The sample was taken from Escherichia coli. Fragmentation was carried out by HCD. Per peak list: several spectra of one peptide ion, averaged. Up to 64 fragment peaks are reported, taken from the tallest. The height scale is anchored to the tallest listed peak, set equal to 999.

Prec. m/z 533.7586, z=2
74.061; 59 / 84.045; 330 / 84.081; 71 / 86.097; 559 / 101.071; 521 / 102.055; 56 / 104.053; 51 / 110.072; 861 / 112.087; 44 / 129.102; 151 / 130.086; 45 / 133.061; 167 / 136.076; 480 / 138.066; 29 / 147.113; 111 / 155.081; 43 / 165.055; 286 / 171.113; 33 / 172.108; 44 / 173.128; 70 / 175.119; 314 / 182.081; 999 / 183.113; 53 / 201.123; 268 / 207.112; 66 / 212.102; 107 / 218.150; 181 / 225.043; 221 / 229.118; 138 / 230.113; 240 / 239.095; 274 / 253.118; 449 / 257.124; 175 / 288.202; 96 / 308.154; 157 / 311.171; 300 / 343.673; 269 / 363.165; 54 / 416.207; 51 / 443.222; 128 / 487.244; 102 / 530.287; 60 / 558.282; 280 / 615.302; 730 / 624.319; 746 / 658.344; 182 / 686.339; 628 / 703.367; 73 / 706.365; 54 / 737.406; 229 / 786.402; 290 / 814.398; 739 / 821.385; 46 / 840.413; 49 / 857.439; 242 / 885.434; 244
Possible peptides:
1. RMQAAGAQAY (0.99)
Mods: none
Monoisotopic mass: 1065.5026 Da
Organism: Escherichia coli
What each peak is: 84.045 immonium Q-NH3, 101.071 immonium Q, 104.053 immonium M, 112.087 immonium R-NH3, 136.076 immonium Y, 182.081 y1, 253.118 y2, 257.124 GAQ internal, 308.154 b6++, 343.673 b7++, 363.165 y3-H2O, 416.207 b3, 443.222 b9++, 487.244 b4, 530.287 a5, 558.282 b5, 615.302 b6, 658.344 a7, 686.339 b7, 786.402 a8, 814.398 b8, 857.439 a9, 885.434 b9